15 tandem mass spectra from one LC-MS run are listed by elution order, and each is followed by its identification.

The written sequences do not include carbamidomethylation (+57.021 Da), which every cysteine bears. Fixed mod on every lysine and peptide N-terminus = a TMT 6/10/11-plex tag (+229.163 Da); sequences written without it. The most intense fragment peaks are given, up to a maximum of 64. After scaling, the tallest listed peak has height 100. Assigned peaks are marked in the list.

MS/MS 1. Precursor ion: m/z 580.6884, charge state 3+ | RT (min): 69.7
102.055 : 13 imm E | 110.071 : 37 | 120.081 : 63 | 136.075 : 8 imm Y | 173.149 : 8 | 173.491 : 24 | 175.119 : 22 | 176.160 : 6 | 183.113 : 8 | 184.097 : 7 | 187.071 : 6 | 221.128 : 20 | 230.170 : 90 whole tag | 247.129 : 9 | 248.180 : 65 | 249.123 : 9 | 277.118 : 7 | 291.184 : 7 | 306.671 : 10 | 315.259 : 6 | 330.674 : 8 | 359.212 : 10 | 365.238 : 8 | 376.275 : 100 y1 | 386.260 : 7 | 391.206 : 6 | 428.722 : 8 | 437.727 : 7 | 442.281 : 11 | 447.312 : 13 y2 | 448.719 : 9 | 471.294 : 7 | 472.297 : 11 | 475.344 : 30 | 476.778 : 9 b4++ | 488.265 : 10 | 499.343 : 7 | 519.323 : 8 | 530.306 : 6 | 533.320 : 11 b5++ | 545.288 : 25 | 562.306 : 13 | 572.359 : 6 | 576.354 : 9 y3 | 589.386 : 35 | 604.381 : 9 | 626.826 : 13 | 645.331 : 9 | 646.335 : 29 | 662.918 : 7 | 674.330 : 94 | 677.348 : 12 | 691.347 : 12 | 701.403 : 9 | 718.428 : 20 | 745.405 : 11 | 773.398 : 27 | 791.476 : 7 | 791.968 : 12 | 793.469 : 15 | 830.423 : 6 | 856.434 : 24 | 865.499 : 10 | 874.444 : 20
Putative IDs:
* DKYSLVEAK 90%
Order taken from the database: D1-S4
Further peaks fit a co-eluting peptide: SGNGEVTFENVK, 3+, precursor 580.32. Ions: y2 475.344, b3 488.265, b4 545.288, y3 589.386, b5 674.330, y4 718.428, b6 773.398, y5 865.499, b7 874.444

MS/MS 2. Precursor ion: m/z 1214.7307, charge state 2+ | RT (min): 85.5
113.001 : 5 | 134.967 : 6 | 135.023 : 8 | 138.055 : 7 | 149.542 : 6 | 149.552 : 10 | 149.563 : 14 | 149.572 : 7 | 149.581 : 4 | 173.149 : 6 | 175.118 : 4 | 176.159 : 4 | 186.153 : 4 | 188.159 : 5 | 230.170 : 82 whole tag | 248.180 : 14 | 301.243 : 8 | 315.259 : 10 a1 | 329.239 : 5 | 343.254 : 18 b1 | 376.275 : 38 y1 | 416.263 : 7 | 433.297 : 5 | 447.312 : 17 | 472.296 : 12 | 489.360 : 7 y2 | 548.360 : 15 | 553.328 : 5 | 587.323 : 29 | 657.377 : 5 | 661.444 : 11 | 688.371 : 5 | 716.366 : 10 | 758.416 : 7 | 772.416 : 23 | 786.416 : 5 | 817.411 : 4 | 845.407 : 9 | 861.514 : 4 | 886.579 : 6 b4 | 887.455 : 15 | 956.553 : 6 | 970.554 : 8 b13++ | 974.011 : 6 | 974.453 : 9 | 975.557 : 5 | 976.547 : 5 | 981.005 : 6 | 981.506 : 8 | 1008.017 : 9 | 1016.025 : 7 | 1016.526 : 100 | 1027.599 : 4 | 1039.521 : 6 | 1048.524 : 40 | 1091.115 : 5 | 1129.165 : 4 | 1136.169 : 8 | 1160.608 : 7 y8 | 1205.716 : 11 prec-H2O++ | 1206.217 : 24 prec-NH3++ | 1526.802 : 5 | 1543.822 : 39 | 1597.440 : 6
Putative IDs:
* LKGELLRPSPTCEIK 90%
Order taken from the database: K2-E4, L5-R7, P8-E13

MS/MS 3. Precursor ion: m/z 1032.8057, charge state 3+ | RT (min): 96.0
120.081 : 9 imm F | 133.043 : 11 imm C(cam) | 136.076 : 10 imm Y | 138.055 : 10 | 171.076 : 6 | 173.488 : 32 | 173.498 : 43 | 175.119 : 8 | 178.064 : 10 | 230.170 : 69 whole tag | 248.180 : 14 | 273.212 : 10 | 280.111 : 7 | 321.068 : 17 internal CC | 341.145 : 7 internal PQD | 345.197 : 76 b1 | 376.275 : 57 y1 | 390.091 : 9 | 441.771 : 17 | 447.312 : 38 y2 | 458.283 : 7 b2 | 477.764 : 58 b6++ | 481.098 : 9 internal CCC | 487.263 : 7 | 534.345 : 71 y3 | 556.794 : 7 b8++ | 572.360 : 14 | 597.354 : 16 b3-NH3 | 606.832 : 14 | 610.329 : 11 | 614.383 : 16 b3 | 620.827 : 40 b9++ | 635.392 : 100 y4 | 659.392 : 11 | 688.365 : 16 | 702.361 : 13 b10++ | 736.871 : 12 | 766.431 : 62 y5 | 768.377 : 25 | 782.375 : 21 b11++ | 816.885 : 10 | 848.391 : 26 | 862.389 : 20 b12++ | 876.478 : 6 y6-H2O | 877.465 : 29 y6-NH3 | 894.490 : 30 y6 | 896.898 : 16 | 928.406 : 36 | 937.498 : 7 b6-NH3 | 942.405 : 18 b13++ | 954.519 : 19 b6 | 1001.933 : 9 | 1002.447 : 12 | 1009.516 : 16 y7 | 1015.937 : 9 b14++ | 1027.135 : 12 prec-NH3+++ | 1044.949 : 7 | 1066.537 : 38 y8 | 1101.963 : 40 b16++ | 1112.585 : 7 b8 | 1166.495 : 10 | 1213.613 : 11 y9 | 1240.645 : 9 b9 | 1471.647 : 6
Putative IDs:
* DLRPQDTGQYCCCFGDQMTSAK 99%
Order taken from the database: P4-D6, T7-G8

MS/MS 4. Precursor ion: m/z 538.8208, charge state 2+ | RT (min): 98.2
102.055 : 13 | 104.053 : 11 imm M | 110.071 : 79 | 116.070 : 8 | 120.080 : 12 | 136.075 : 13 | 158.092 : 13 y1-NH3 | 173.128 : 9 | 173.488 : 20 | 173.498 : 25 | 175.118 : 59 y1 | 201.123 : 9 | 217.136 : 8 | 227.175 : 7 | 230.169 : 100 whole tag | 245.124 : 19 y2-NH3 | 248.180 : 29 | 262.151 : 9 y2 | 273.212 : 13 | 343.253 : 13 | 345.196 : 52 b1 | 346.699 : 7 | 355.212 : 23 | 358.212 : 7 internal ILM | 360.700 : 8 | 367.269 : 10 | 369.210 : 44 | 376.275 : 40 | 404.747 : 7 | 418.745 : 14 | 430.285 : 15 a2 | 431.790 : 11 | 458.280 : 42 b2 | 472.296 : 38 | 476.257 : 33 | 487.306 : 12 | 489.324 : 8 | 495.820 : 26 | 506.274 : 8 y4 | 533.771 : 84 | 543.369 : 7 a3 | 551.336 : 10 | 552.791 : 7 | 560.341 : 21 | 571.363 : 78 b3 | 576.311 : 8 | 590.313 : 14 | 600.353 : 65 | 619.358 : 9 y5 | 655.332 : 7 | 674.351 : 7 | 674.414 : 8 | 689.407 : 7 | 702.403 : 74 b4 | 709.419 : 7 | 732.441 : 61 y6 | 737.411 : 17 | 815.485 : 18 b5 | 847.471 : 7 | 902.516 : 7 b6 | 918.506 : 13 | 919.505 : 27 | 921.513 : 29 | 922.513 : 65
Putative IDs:
* DILMISR 99%
Order taken from the database: none

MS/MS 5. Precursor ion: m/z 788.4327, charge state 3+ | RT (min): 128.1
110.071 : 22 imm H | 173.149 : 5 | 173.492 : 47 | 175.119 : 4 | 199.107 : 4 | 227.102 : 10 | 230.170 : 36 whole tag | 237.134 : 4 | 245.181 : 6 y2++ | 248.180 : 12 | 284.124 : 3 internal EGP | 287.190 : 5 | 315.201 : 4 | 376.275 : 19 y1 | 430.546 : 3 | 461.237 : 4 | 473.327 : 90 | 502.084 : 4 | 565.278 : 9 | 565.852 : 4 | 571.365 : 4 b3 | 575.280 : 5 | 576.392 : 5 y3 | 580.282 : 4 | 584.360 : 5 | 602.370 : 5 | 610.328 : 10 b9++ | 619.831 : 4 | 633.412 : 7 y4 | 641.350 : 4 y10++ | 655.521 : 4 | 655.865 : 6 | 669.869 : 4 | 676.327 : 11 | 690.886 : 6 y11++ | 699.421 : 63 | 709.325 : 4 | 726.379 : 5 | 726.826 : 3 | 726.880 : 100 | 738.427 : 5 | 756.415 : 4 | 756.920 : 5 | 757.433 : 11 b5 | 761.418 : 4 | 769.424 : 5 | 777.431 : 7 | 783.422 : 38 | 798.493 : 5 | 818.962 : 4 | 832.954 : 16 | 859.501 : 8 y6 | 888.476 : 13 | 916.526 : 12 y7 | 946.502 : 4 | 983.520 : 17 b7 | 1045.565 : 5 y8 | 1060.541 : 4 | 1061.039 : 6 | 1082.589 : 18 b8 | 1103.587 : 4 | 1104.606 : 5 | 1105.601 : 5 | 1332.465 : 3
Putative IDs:
* LDIEGPEVHVEGPEGSIK 99%
Order taken from the database: L1-I3, E4-G5, P6-E7, P13-E14

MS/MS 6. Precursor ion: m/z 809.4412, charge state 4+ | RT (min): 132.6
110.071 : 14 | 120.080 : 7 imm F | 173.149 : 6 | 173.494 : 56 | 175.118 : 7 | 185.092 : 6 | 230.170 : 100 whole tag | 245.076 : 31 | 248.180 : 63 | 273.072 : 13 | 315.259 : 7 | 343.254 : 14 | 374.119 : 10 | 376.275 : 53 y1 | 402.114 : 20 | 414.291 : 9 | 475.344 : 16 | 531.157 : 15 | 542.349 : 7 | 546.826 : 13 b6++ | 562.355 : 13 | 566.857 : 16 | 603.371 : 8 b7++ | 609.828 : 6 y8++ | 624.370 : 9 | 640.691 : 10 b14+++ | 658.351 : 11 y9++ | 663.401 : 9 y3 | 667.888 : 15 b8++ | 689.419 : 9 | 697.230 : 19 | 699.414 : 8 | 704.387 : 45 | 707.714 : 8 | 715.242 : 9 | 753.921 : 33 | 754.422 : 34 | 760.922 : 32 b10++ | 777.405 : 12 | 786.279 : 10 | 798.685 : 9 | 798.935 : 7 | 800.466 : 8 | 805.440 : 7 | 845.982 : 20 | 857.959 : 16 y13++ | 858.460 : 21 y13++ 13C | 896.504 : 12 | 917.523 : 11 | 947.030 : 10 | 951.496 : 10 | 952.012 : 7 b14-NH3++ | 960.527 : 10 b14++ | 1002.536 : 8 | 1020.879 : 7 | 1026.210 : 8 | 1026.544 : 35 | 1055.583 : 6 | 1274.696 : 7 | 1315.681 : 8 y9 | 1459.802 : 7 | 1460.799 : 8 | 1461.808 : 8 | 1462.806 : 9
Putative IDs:
* AGETFKLEADVSGRPPPTMEWTK 90%
Order taken from the database: A1-K6, A9-D10, V11-R14, P16-E20, W21-T22

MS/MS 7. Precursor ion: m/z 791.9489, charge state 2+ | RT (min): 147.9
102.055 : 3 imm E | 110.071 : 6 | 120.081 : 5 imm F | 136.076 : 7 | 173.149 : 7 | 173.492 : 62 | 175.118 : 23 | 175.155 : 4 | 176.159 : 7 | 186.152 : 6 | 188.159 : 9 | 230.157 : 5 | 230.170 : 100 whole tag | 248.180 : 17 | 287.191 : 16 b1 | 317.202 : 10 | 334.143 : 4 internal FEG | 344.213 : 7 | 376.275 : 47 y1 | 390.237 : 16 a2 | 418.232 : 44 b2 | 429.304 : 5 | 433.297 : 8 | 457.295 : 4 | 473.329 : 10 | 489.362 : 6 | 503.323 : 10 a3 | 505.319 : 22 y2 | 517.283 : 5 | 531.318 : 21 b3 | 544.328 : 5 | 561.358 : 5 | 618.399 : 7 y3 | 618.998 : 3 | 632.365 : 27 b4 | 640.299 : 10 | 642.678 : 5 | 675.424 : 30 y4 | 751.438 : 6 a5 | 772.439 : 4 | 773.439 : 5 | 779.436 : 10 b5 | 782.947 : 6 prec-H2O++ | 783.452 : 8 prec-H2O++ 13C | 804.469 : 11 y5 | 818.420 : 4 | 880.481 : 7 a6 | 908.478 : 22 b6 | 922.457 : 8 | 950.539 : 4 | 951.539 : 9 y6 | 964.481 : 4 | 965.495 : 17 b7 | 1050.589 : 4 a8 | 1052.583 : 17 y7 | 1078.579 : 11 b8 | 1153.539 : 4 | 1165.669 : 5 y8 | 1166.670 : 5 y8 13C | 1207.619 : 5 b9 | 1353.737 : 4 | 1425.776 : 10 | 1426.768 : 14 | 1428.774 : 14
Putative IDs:
* GMITFEGLEK 99%
Organism: Sus scrofa
Order taken from the database: none

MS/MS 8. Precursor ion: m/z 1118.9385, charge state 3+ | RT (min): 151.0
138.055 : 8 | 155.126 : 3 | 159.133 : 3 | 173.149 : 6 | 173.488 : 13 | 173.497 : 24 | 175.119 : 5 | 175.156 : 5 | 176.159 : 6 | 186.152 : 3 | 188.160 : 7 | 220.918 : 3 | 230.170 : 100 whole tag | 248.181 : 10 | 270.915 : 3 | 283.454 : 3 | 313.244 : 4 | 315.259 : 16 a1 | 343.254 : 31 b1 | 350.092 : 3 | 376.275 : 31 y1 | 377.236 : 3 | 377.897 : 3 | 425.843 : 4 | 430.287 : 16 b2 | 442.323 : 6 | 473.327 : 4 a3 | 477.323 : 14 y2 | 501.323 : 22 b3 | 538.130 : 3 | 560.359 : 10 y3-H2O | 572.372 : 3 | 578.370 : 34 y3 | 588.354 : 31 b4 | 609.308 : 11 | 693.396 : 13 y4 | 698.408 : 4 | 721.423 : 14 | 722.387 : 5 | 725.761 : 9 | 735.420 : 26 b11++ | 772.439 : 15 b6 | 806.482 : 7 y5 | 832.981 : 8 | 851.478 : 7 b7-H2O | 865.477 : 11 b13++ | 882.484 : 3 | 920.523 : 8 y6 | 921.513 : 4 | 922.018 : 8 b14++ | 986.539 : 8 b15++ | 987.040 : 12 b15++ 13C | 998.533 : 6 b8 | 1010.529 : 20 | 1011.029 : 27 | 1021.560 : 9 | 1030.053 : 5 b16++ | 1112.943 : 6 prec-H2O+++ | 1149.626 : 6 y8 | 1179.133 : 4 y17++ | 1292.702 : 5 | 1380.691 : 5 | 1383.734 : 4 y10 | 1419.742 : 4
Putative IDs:
* LSASPSPEGGKPYLESFQTNLDTTK 99%
Organism: Sus scrofa
Order taken from the database: P5-S6, P7-E8, G9-K11, P12-Y13, Q18-T19

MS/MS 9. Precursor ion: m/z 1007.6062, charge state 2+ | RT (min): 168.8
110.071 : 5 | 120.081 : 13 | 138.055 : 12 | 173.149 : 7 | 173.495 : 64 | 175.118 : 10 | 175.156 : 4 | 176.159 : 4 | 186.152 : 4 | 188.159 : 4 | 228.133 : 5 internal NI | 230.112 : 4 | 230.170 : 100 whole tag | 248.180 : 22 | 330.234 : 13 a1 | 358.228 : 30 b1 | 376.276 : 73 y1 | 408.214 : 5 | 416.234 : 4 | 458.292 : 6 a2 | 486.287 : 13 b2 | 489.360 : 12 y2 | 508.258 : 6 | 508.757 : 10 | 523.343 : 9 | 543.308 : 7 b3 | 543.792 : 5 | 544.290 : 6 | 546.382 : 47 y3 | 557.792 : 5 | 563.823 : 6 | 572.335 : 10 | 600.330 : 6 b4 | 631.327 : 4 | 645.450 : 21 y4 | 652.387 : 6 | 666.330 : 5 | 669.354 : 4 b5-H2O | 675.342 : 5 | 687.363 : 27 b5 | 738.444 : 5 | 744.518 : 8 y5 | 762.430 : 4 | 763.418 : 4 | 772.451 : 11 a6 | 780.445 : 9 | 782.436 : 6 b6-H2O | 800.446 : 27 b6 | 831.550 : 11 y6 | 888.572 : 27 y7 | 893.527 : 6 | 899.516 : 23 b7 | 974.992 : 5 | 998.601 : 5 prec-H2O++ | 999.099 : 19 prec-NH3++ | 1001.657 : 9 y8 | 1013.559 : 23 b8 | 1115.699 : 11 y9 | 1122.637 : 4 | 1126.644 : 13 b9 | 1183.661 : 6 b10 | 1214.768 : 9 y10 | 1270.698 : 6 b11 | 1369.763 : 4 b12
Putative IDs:
* QQGGSIVNIGSVVGLK 99%
Organism: Sus scrofa
Order taken from the database: none
Further peaks fit a co-eluting peptide: RADGANSNVFSM(+15.99)FEQTQIQEFK, 3+, precursor 1007.84. Ions: y2 523.343, b3 572.335, y3 652.387, y4 780.445, y5 893.527, y7 1122.637

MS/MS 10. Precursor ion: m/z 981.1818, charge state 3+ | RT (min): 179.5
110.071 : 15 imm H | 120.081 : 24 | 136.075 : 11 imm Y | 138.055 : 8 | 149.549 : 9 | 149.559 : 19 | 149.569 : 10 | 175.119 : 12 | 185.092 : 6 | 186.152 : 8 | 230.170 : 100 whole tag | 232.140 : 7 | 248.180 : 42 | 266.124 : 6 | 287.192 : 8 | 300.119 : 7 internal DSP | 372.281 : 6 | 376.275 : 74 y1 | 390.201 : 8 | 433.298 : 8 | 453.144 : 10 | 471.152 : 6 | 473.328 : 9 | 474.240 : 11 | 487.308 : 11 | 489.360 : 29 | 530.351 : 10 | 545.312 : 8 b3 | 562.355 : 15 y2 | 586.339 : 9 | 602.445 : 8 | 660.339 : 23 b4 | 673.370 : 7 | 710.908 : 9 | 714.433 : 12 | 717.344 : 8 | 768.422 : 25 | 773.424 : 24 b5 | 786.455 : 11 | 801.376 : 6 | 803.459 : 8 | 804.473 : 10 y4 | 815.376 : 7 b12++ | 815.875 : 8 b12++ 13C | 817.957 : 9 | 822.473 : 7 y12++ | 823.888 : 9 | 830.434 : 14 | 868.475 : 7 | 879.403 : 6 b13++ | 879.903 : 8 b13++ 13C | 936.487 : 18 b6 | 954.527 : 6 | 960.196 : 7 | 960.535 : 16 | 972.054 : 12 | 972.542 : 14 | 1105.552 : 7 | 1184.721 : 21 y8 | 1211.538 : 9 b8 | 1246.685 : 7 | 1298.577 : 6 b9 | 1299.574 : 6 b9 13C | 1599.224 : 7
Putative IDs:
* TVDDIYCDSPPHQPVAIELWK 99%
Order taken from the database: T1-D3, C7-D8, P10-H12, P14-I17, E18-L19

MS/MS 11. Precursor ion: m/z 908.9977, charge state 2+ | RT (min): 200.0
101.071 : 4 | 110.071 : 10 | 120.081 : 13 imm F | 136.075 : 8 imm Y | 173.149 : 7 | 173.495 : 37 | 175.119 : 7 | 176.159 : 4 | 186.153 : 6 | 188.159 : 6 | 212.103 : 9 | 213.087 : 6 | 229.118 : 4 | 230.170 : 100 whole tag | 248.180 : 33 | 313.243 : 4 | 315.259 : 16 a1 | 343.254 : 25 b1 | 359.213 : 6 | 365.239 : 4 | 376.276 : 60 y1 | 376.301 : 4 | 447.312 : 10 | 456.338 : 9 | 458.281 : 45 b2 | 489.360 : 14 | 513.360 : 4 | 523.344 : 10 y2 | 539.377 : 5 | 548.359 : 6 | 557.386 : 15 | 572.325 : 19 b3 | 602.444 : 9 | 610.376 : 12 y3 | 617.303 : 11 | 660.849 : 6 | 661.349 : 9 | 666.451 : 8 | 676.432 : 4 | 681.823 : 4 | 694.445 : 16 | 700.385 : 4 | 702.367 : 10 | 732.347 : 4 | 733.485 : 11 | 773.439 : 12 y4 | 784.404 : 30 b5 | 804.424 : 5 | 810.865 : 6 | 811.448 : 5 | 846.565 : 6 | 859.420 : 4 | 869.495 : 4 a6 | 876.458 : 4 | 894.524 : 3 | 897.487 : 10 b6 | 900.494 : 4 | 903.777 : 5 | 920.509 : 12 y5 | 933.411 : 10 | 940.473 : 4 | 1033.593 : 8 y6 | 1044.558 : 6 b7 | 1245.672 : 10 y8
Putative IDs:
* IDNPDIFYSFK 99%
Order taken from the database: P4-D5

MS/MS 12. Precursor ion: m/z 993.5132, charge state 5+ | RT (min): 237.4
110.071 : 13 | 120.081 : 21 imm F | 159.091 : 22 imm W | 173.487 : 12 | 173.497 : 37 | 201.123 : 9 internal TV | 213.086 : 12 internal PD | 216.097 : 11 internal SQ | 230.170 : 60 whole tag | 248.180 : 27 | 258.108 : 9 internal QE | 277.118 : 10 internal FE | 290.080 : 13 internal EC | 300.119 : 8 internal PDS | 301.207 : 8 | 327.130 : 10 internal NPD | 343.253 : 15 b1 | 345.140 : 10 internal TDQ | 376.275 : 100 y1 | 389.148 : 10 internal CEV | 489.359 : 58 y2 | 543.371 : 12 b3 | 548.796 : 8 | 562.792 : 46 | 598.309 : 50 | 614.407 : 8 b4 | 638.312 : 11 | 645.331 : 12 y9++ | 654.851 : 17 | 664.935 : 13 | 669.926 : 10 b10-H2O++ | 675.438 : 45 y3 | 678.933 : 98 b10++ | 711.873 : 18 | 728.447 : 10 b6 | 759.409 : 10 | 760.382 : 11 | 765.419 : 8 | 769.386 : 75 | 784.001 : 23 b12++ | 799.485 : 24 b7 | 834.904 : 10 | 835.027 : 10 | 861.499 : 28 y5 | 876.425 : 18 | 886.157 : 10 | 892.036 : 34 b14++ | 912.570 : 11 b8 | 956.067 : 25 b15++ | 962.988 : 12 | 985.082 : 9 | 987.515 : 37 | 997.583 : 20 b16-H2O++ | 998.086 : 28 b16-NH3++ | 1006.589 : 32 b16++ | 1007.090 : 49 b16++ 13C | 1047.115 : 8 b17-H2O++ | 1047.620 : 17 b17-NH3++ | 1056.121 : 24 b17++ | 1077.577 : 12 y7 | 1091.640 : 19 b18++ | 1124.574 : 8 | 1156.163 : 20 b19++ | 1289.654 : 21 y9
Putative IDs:
* LTVAGGAISKPLTDQTVAESQEAVFECEVANPDSEGEWLK 99%
Order taken from the database: T2-V3, S9-K10, P11-L12, T13-D14, S20-N31, P32-D33, S34-E35, G36-E37

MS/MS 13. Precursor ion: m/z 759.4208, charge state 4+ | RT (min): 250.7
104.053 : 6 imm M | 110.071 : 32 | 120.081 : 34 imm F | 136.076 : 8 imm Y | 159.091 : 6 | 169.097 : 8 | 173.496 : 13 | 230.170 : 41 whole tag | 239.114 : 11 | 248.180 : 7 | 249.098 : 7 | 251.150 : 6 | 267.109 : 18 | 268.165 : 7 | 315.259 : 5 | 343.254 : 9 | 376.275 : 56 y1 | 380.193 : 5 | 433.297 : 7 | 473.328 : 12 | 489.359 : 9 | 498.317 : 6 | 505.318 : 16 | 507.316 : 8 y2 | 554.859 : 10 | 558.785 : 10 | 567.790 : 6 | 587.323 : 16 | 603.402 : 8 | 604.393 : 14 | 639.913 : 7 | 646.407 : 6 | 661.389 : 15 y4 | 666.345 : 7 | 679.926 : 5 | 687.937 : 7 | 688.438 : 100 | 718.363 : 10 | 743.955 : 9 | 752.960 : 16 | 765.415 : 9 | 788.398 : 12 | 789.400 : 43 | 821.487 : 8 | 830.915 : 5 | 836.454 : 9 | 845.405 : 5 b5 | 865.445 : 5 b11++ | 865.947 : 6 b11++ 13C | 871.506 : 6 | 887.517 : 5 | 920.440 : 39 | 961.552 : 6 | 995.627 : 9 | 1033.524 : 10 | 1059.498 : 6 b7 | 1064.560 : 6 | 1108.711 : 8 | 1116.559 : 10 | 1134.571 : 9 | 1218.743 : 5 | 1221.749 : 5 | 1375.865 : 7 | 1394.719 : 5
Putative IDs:
* MYYSAVDPTKDIFTGLIGPMK 90%
Order taken from the database: M1-A5, V6-D7, P8-D11, I12-I17, G18-P19

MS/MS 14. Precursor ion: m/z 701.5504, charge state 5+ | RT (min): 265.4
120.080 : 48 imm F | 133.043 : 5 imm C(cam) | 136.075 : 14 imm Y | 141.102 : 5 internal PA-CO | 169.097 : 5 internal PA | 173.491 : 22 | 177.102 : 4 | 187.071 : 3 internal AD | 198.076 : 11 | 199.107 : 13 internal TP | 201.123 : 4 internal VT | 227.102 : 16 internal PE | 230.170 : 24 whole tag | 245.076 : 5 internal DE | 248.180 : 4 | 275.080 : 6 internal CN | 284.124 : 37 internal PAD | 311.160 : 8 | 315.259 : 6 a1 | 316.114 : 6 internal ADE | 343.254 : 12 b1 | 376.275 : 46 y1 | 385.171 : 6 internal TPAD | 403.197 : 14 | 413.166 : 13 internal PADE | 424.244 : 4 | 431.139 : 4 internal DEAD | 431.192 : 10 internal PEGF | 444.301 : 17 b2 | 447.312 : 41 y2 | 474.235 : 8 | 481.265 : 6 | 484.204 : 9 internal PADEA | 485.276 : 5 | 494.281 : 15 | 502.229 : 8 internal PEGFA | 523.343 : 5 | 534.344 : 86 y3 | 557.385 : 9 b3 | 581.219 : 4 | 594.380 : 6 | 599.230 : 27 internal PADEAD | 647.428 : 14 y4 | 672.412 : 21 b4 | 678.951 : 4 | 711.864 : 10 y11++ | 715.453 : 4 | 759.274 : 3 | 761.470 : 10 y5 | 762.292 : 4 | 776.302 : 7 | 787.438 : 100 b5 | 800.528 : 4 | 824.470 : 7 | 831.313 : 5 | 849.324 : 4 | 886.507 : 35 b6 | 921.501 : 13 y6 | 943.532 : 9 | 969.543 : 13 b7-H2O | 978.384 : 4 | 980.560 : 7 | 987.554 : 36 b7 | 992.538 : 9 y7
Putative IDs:
* LTIDDVTPADEADYSFVPEGFACNLSAK 99%
Order taken from the database: P8-V17, P18-F21

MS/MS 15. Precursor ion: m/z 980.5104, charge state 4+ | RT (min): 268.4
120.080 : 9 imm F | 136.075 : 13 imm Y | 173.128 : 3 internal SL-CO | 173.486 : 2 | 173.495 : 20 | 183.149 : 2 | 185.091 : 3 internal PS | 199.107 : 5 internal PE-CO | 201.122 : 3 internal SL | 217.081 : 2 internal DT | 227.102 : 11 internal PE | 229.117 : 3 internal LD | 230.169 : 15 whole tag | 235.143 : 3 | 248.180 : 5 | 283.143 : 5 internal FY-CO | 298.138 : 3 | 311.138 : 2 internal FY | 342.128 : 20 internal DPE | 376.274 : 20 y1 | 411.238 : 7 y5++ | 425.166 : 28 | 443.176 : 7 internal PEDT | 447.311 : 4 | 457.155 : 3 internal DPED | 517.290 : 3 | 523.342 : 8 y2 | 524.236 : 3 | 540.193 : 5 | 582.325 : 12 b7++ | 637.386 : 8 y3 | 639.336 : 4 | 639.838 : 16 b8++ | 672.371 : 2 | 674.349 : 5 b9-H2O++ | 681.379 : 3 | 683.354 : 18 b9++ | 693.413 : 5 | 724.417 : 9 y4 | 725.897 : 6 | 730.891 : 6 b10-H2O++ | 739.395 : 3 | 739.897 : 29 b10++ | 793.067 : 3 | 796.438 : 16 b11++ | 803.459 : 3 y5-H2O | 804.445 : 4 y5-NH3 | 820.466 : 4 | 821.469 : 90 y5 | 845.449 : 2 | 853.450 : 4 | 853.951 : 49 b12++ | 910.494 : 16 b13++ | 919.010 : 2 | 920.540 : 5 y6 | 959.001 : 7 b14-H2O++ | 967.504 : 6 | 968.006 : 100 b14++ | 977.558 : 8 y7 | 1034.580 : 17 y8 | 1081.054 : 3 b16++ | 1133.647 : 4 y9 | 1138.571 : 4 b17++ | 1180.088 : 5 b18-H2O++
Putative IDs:
* KGEFAGDDSLLDLDPEDTVFYVGGVPSNFK 99%
Order taken from the database: K1-D7, P15-E16, T18-Y21

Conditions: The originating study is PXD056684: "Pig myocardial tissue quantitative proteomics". The sample originates from Sus scrofa domesticus. Experimental condition: strain: Large White; material: myocardial tissue. Proteolysis: trypsin. Note that the data were acquired on Orbitrap Fusion with HCD fragmentation.